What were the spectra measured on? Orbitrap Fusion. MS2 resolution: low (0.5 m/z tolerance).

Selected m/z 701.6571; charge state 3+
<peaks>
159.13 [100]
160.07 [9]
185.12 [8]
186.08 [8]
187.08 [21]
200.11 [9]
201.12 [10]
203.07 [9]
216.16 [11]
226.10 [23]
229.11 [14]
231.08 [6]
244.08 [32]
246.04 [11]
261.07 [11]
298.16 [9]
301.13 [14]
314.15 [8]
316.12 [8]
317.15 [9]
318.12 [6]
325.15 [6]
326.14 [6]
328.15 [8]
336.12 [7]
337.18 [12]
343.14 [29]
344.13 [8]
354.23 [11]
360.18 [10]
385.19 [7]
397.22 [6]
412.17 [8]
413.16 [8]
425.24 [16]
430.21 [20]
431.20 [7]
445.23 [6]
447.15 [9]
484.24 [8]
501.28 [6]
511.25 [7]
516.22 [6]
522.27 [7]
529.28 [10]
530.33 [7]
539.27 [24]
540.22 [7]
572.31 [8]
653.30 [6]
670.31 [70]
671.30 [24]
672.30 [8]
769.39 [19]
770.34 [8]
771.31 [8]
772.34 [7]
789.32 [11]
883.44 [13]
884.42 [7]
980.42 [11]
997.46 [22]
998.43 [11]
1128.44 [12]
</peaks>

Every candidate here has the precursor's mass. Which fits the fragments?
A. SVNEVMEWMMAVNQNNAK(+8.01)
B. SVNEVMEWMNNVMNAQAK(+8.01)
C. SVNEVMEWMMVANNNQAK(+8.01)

(B)
Matched fragment ions of the b and y series: 8 for A, 16 for B and 9 for C.

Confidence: 99%
Ions assigned: b2 187.08; y2 226.10; b3 301.13; y3-17 337.18; y3 354.23; y7^2 385.19; b4-18 412.17; b4-17 413.16; y4 425.24; b4 430.21; b4+i 431.20; a5 501.28; b5-18 511.25; y5-17 522.27; b5 529.28; y5 539.27; y5+i 540.22; y6-17 653.30; y6 670.31; y6+i 671.30; y7 769.39; y7+i 770.34; b7-18 771.31; b7 789.32; y8 883.44; y8+i 884.42; y9-17 980.42; y9 997.46; y9+i 998.43; y10 1128.44